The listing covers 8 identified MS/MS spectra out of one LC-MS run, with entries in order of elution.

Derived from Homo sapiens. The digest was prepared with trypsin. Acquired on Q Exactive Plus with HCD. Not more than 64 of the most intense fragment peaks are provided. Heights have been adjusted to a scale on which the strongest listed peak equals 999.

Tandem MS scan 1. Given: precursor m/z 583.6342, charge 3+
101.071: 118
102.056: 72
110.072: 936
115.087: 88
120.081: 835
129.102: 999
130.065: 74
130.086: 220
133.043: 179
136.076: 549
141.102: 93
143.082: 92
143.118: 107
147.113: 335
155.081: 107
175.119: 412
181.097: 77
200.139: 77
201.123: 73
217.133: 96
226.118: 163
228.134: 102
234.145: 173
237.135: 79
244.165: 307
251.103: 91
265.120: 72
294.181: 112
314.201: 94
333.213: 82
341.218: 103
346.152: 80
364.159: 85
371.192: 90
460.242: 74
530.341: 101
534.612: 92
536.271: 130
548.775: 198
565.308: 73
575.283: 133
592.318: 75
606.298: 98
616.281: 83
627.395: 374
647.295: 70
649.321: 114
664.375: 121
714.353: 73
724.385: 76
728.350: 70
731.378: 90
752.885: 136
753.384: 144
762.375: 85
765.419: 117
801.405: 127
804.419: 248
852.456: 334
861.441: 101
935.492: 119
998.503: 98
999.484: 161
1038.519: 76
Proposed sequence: FPGALQHHVTTEHFK
Confidence in the match: 0.99
Annotated peaks:
101.071: 118 [imm. Q]
102.056: 72 [imm. E]
110.072: 936 [imm. H]
115.087: 88 [n/a]
120.081: 835 [imm. F]
129.102: 999 [y1-18]
130.065: 74 [n/a]
130.086: 220 [y1-17]
133.043: 179 [n/a]
136.076: 549 [n/a]
141.102: 93 [n/a]
143.082: 92 [n/a]
143.118: 107 [n/a]
147.113: 335 [y1]
155.081: 107 [n/a]
175.119: 412 [n/a]
181.097: 77 [n/a]
200.139: 77 [n/a]
201.123: 73 [n/a]
217.133: 96 [a2]
226.118: 163 [PGA internal]
228.134: 102 [n/a]
234.145: 173 [n/a]
237.135: 79 [n/a]
244.165: 307 [n/a]
251.103: 91 [n/a]
265.120: 72 [n/a]
294.181: 112 [y2]
314.201: 94 [n/a]
333.213: 82 [n/a]
341.218: 103 [n/a]
346.152: 80 [n/a]
364.159: 85 [n/a]
371.192: 90 [n/a]
460.242: 74 [n/a]
530.341: 101 [n/a]
534.612: 92 [y14^3]
536.271: 130 [b10-17^2]
548.775: 198 [n/a]
565.308: 73 [n/a]
575.283: 133 [n/a]
592.318: 75 [n/a]
606.298: 98 [n/a]
616.281: 83 [n/a]
627.395: 374 [n/a]
647.295: 70 [n/a]
649.321: 114 [n/a]
664.375: 121 [n/a]
714.353: 73 [n/a]
724.385: 76 [y12^2]
728.350: 70 [b13^2]
731.378: 90 [n/a]
752.885: 136 [y13^2]
753.384: 144 [y13^2 13C]
762.375: 85 [y6]
765.419: 117 [n/a]
801.405: 127 [y14^2]
804.419: 248 [n/a]
852.456: 334 [n/a]
861.441: 101 [y7]
935.492: 119 [n/a]
998.503: 98 [y8]
999.484: 161 [n/a]
1038.519: 76 [n/a]

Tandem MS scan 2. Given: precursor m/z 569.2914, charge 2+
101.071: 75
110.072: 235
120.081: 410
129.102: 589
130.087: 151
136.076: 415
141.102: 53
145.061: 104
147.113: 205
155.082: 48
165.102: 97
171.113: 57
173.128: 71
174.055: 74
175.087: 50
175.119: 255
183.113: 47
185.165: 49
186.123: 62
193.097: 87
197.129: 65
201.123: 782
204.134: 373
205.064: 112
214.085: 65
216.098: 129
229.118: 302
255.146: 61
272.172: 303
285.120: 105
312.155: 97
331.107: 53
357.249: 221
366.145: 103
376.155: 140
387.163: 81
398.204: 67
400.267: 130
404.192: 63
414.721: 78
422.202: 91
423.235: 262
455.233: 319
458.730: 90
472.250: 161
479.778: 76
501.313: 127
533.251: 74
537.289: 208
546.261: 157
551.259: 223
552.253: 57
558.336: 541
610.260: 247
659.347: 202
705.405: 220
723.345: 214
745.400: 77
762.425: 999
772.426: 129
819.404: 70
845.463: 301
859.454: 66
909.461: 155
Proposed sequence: DLM[Oxidation]GFGTKPR
Confidence in the match: 0.99
Annotated peaks:
101.071: 75 [n/a]
110.072: 235 [n/a]
120.081: 410 [imm. F]
129.102: 589 [n/a]
130.087: 151 [n/a]
136.076: 415 [n/a]
141.102: 53 [n/a]
145.061: 104 [n/a]
147.113: 205 [n/a]
155.082: 48 [n/a]
165.102: 97 [n/a]
171.113: 57 [n/a]
173.128: 71 [n/a]
174.055: 74 [n/a]
175.087: 50 [n/a]
175.119: 255 [y1]
183.113: 47 [n/a]
185.165: 49 [n/a]
186.123: 62 [n/a]
193.097: 87 [n/a]
197.129: 65 [n/a]
201.123: 782 [a2]
204.134: 373 [n/a]
205.064: 112 [M[Oxidation]G internal]
214.085: 65 [n/a]
216.098: 129 [n/a]
229.118: 302 [b2]
255.146: 61 [y2-17]
272.172: 303 [y2]
285.120: 105 [n/a]
312.155: 97 [b3-64]
331.107: 53 [n/a]
357.249: 221 [n/a]
366.145: 103 [n/a]
376.155: 140 [b3]
387.163: 81 [n/a]
398.204: 67 [n/a]
400.267: 130 [y3]
404.192: 63 [n/a]
414.721: 78 [n/a]
422.202: 91 [n/a]
423.235: 262 [y8-64^2]
455.233: 319 [y8^2]
458.730: 90 [n/a]
472.250: 161 [n/a]
479.778: 76 [n/a]
501.313: 127 [y4]
533.251: 74 [n/a]
537.289: 208 [p-64^2]
546.261: 157 [n/a]
551.259: 223 [n/a]
552.253: 57 [n/a]
558.336: 541 [y5]
610.260: 247 [n/a]
659.347: 202 [n/a]
705.405: 220 [y6]
723.345: 214 [n/a]
745.400: 77 [y7-17]
762.425: 999 [y7]
772.426: 129 [n/a]
819.404: 70 [n/a]
845.463: 301 [y8-64]
859.454: 66 [n/a]
909.461: 155 [y8]

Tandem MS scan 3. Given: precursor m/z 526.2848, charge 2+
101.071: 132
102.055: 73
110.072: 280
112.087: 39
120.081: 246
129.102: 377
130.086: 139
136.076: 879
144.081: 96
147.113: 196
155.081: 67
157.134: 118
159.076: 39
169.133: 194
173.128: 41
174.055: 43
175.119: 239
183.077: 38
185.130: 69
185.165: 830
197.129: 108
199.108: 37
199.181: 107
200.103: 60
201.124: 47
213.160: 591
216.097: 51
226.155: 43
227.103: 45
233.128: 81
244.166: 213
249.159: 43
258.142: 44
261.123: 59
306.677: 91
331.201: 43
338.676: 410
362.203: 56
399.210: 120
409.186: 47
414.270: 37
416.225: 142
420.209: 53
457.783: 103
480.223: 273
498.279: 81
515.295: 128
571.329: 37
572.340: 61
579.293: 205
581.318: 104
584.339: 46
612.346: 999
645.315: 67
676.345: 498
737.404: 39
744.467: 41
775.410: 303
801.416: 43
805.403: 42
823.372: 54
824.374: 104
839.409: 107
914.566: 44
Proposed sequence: VLYPVASM[Oxidation]R
Confidence in the match: 0.99
Annotated peaks:
101.071: 132 [n/a]
102.055: 73 [n/a]
110.072: 280 [n/a]
112.087: 39 [imm. R-17]
120.081: 246 [n/a]
129.102: 377 [n/a]
130.086: 139 [n/a]
136.076: 879 [imm. Y]
144.081: 96 [n/a]
147.113: 196 [n/a]
155.081: 67 [n/a]
157.134: 118 [n/a]
159.076: 39 [AS internal]
169.133: 194 [PV-28 internal]
173.128: 41 [n/a]
174.055: 43 [n/a]
175.119: 239 [y1]
183.077: 38 [n/a]
185.130: 69 [n/a]
185.165: 830 [a2]
197.129: 108 [PV internal]
199.108: 37 [n/a]
199.181: 107 [n/a]
200.103: 60 [n/a]
201.124: 47 [n/a]
213.160: 591 [b2]
216.097: 51 [n/a]
226.155: 43 [n/a]
227.103: 45 [n/a]
233.128: 81 [YP-28 internal]
244.166: 213 [n/a]
249.159: 43 [n/a]
258.142: 44 [n/a]
261.123: 59 [YP internal]
306.677: 91 [y6-64^2]
331.201: 43 [n/a]
338.676: 410 [y6^2]
362.203: 56 [n/a]
399.210: 120 [n/a]
409.186: 47 [y3]
414.270: 37 [n/a]
416.225: 142 [y4-64]
420.209: 53 [y7^2]
457.783: 103 [n/a]
480.223: 273 [y4]
498.279: 81 [n/a]
515.295: 128 [y5-64]
571.329: 37 [n/a]
572.340: 61 [b5]
579.293: 205 [y5]
581.318: 104 [n/a]
584.339: 46 [n/a]
612.346: 999 [y6-64]
645.315: 67 [n/a]
676.345: 498 [y6]
737.404: 39 [n/a]
744.467: 41 [n/a]
775.410: 303 [y7-64]
801.416: 43 [n/a]
805.403: 42 [n/a]
823.372: 54 [n/a]
824.374: 104 [n/a]
839.409: 107 [y7]
914.566: 44 [n/a]

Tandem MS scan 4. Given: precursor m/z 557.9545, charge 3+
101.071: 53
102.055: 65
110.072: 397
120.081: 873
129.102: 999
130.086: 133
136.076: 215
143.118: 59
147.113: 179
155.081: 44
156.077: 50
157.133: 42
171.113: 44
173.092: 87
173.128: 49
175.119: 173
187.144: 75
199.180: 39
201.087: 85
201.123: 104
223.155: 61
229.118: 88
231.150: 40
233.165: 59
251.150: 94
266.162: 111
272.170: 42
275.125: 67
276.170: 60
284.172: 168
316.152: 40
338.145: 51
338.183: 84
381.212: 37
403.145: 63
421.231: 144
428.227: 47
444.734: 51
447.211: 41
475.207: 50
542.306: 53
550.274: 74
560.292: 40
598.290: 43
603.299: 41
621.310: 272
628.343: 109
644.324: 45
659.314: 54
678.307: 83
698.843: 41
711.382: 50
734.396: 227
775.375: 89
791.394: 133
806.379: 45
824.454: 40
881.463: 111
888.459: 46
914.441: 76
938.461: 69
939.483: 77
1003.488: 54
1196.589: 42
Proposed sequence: FKAESDLFLAEHHK
Confidence in the match: 0.99
Annotated peaks:
101.071: 53 [n/a]
102.055: 65 [imm. E]
110.072: 397 [imm. H]
120.081: 873 [imm. F]
129.102: 999 [y1-18]
130.086: 133 [y1-17]
136.076: 215 [n/a]
143.118: 59 [n/a]
147.113: 179 [y1]
155.081: 44 [n/a]
156.077: 50 [n/a]
157.133: 42 [n/a]
171.113: 44 [n/a]
173.092: 87 [AE-28 internal]
173.128: 49 [n/a]
175.119: 173 [n/a]
187.144: 75 [n/a]
199.180: 39 [n/a]
201.087: 85 [AE internal]
201.123: 104 [n/a]
223.155: 61 [n/a]
229.118: 88 [n/a]
231.150: 40 [n/a]
233.165: 59 [n/a]
251.150: 94 [n/a]
266.162: 111 [y2-18]
272.170: 42 [n/a]
275.125: 67 [HH internal]
276.170: 60 [b2]
284.172: 168 [y2]
316.152: 40 [SDL internal]
338.145: 51 [AEH internal]
338.183: 84 [n/a]
381.212: 37 [n/a]
403.145: 63 [AESD internal]
421.231: 144 [y3]
428.227: 47 [n/a]
444.734: 51 [n/a]
447.211: 41 [n/a]
475.207: 50 [AEHH internal]
542.306: 53 [n/a]
550.274: 74 [y4]
560.292: 40 [n/a]
598.290: 43 [n/a]
603.299: 41 [y5-18]
621.310: 272 [y5]
628.343: 109 [n/a]
644.324: 45 [n/a]
659.314: 54 [n/a]
678.307: 83 [b6]
698.843: 41 [y12^2]
711.382: 50 [n/a]
734.396: 227 [y6]
775.375: 89 [n/a]
791.394: 133 [b7]
806.379: 45 [n/a]
824.454: 40 [n/a]
881.463: 111 [y7]
888.459: 46 [n/a]
914.441: 76 [n/a]
938.461: 69 [b8]
939.483: 77 [n/a]
1003.488: 54 [n/a]
1196.589: 42 [n/a]
Another precursor seems to contribute: IDLM[Oxidation]SISGHK [z=2] - b2 229.118, y4 428.227, y6 628.343, y7 775.375, y8 888.459, y9 1003.488

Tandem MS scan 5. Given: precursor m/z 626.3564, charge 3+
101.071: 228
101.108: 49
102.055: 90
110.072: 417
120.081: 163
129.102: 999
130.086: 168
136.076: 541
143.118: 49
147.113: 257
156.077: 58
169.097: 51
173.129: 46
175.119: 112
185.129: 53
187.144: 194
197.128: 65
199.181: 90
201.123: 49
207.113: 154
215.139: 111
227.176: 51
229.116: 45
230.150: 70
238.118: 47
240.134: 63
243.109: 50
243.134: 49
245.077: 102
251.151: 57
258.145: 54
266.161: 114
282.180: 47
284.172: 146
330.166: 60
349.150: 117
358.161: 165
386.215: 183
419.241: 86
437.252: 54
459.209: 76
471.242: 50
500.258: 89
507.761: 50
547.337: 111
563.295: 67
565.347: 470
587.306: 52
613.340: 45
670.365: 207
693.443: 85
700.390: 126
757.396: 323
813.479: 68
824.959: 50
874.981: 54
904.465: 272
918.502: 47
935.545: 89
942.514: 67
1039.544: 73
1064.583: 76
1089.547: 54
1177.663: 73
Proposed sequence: KTLDEILENQKPALHK
Confidence in the match: 0.99
Annotated peaks:
101.071: 228 [imm. Q]
101.108: 49 [a1]
102.055: 90 [imm. E]
110.072: 417 [imm. H]
120.081: 163 [n/a]
129.102: 999 [y1-18]
130.086: 168 [y1-17]
136.076: 541 [n/a]
143.118: 49 [n/a]
147.113: 257 [y1]
156.077: 58 [n/a]
169.097: 51 [n/a]
173.129: 46 [n/a]
175.119: 112 [n/a]
185.129: 53 [n/a]
187.144: 194 [n/a]
197.128: 65 [n/a]
199.181: 90 [n/a]
201.123: 49 [n/a]
207.113: 154 [n/a]
215.139: 111 [n/a]
227.176: 51 [n/a]
229.116: 45 [n/a]
230.150: 70 [b2]
238.118: 47 [n/a]
240.134: 63 [n/a]
243.109: 50 [n/a]
243.134: 49 [n/a]
245.077: 102 [n/a]
251.151: 57 [n/a]
258.145: 54 [n/a]
266.161: 114 [y2-18]
282.180: 47 [PAL internal]
284.172: 146 [y2]
330.166: 60 [TLD internal]
349.150: 117 [n/a]
358.161: 165 [LDE internal]
386.215: 183 [n/a]
419.241: 86 [PALH internal]
437.252: 54 [n/a]
459.209: 76 [TLDE internal]
471.242: 50 [LDEI internal]
500.258: 89 [n/a]
507.761: 50 [n/a]
547.337: 111 [n/a]
563.295: 67 [n/a]
565.347: 470 [y5]
587.306: 52 [b5]
613.340: 45 [n/a]
670.365: 207 [n/a]
693.443: 85 [y6]
700.390: 126 [b6]
757.396: 323 [n/a]
813.479: 68 [b7]
824.959: 50 [n/a]
874.981: 54 [y15^2]
904.465: 272 [n/a]
918.502: 47 [n/a]
935.545: 89 [y8]
942.514: 67 [b8]
1039.544: 73 [b9-17]
1064.583: 76 [y9]
1089.547: 54 [n/a]
1177.663: 73 [y10]

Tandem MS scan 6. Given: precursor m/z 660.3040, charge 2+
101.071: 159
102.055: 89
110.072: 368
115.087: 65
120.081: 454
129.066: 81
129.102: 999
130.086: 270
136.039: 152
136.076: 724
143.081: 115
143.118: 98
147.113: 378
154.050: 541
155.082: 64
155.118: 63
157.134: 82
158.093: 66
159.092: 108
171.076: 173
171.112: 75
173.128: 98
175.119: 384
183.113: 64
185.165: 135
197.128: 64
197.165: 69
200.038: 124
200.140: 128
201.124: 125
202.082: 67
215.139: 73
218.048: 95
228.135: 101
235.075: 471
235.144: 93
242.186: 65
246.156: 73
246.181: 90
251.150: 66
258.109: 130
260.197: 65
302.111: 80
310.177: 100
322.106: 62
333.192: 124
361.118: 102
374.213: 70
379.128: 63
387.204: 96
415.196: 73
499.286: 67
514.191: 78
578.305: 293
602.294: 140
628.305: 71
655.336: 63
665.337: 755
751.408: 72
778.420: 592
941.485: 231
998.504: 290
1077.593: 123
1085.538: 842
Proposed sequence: SM[Oxidation]SGYLSGFQAR
Confidence in the match: 0.99
Annotated peaks:
101.071: 159 [imm. Q]
102.055: 89 [n/a]
110.072: 368 [n/a]
115.087: 65 [n/a]
120.081: 454 [imm. F]
129.066: 81 [n/a]
129.102: 999 [n/a]
130.086: 270 [n/a]
136.039: 152 [n/a]
136.076: 724 [imm. Y]
143.081: 115 [n/a]
143.118: 98 [n/a]
147.113: 378 [n/a]
154.050: 541 [n/a]
155.082: 64 [n/a]
155.118: 63 [n/a]
157.134: 82 [n/a]
158.093: 66 [y1-17]
159.092: 108 [n/a]
171.076: 173 [b2-64]
171.112: 75 [n/a]
173.128: 98 [LS-28 internal]
175.119: 384 [y1]
183.113: 64 [LS-18 internal]
185.165: 135 [n/a]
197.128: 64 [n/a]
197.165: 69 [n/a]
200.038: 124 [n/a]
200.140: 128 [n/a]
201.124: 125 [LS internal]
202.082: 67 [n/a]
215.139: 73 [n/a]
218.048: 95 [n/a]
228.135: 101 [n/a]
235.075: 471 [b2]
235.144: 93 [n/a]
242.186: 65 [n/a]
246.156: 73 [y2]
246.181: 90 [n/a]
251.150: 66 [n/a]
258.109: 130 [b3-64]
260.197: 65 [n/a]
302.111: 80 [n/a]
310.177: 100 [n/a]
322.106: 62 [b3]
333.192: 124 [n/a]
361.118: 102 [b4-18]
374.213: 70 [y3]
379.128: 63 [b4]
387.204: 96 [n/a]
415.196: 73 [n/a]
499.286: 67 [n/a]
514.191: 78 [n/a]
578.305: 293 [y5]
602.294: 140 [n/a]
628.305: 71 [p-64^2]
655.336: 63 [n/a]
665.337: 755 [y6]
751.408: 72 [n/a]
778.420: 592 [y7]
941.485: 231 [y8]
998.504: 290 [y9]
1077.593: 123 [n/a]
1085.538: 842 [y10]

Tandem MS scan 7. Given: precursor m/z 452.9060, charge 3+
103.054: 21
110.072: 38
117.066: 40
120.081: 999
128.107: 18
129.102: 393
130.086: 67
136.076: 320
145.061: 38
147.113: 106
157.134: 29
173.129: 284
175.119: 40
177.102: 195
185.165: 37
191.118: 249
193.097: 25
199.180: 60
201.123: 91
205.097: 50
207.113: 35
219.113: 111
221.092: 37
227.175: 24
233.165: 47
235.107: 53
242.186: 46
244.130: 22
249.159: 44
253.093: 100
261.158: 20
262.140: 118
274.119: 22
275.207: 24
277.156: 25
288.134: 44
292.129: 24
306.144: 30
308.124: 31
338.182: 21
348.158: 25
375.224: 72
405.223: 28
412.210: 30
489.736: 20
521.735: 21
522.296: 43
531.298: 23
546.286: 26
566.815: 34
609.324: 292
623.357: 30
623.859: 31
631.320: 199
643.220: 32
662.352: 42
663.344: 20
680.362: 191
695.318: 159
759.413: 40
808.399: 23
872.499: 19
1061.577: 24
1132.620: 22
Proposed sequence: SGYLLKPEFM[Oxidation]R
Confidence in the match: 0.95
Annotated peaks:
103.054: 21 [n/a]
110.072: 38 [n/a]
117.066: 40 [a2]
120.081: 999 [imm. F]
128.107: 18 [n/a]
129.102: 393 [n/a]
130.086: 67 [n/a]
136.076: 320 [imm. Y]
145.061: 38 [b2]
147.113: 106 [n/a]
157.134: 29 [n/a]
173.129: 284 [n/a]
175.119: 40 [y1]
177.102: 195 [n/a]
185.165: 37 [n/a]
191.118: 249 [n/a]
193.097: 25 [n/a]
199.180: 60 [n/a]
201.123: 91 [n/a]
205.097: 50 [n/a]
207.113: 35 [n/a]
219.113: 111 [n/a]
221.092: 37 [n/a]
227.175: 24 [n/a]
233.165: 47 [n/a]
235.107: 53 [n/a]
242.186: 46 [n/a]
244.130: 22 [n/a]
249.159: 44 [n/a]
253.093: 100 [n/a]
261.158: 20 [n/a]
262.140: 118 [n/a]
274.119: 22 [n/a]
275.207: 24 [n/a]
277.156: 25 [n/a]
288.134: 44 [n/a]
292.129: 24 [n/a]
306.144: 30 [n/a]
308.124: 31 [b3]
338.182: 21 [n/a]
348.158: 25 [n/a]
375.224: 72 [n/a]
405.223: 28 [y3-64]
412.210: 30 [y6^2]
489.736: 20 [n/a]
521.735: 21 [n/a]
522.296: 43 [n/a]
531.298: 23 [n/a]
546.286: 26 [n/a]
566.815: 34 [n/a]
609.324: 292 [n/a]
623.357: 30 [n/a]
623.859: 31 [n/a]
631.320: 199 [y5-64]
643.220: 32 [n/a]
662.352: 42 [n/a]
663.344: 20 [n/a]
680.362: 191 [n/a]
695.318: 159 [y5]
759.413: 40 [y6-64]
808.399: 23 [n/a]
872.499: 19 [y7-64]
1061.577: 24 [n/a]
1132.620: 22 [n/a]

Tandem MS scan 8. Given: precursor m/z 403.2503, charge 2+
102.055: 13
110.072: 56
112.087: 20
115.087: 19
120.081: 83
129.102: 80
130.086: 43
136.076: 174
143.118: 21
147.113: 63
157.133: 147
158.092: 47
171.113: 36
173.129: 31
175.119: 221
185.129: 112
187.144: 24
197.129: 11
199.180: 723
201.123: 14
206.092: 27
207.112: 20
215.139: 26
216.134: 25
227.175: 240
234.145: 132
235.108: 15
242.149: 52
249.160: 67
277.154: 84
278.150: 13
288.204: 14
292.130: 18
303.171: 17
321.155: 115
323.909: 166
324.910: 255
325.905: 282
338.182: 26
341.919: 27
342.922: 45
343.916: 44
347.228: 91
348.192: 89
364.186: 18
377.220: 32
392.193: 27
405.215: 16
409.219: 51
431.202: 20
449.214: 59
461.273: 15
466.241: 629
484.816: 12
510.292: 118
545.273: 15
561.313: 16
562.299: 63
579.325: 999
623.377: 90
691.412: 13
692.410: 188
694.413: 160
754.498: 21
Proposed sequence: LLIGAYR
Confidence in the match: 0.95
Annotated peaks:
102.055: 13 [n/a]
110.072: 56 [n/a]
112.087: 20 [imm. R-17]
115.087: 19 [n/a]
120.081: 83 [n/a]
129.102: 80 [n/a]
130.086: 43 [n/a]
136.076: 174 [imm. Y]
143.118: 21 [IG-28 internal]
147.113: 63 [n/a]
157.133: 147 [n/a]
158.092: 47 [y1-17]
171.113: 36 [IG internal]
173.129: 31 [n/a]
175.119: 221 [y1]
185.129: 112 [n/a]
187.144: 24 [n/a]
197.129: 11 [n/a]
199.180: 723 [a2]
201.123: 14 [n/a]
206.092: 27 [n/a]
207.112: 20 [AY-28 internal]
215.139: 26 [n/a]
216.134: 25 [n/a]
227.175: 240 [b2]
234.145: 132 [n/a]
235.108: 15 [AY internal]
242.149: 52 [IGA internal]
249.160: 67 [n/a]
277.154: 84 [n/a]
278.150: 13 [n/a]
288.204: 14 [n/a]
292.130: 18 [GAY internal]
303.171: 17 [n/a]
321.155: 115 [y2-17]
323.909: 166 [n/a]
324.910: 255 [n/a]
325.905: 282 [n/a]
338.182: 26 [y2]
341.919: 27 [n/a]
342.922: 45 [n/a]
343.916: 44 [n/a]
347.228: 91 [n/a]
348.192: 89 [n/a]
364.186: 18 [n/a]
377.220: 32 [n/a]
392.193: 27 [y3-17]
405.215: 16 [IGAY internal]
409.219: 51 [y3]
431.202: 20 [n/a]
449.214: 59 [y4-17]
461.273: 15 [n/a]
466.241: 629 [y4]
484.816: 12 [n/a]
510.292: 118 [n/a]
545.273: 15 [n/a]
561.313: 16 [n/a]
562.299: 63 [y5-17]
579.325: 999 [y5]
623.377: 90 [n/a]
691.412: 13 [n/a]
692.410: 188 [y6]
694.413: 160 [n/a]
754.498: 21 [n/a]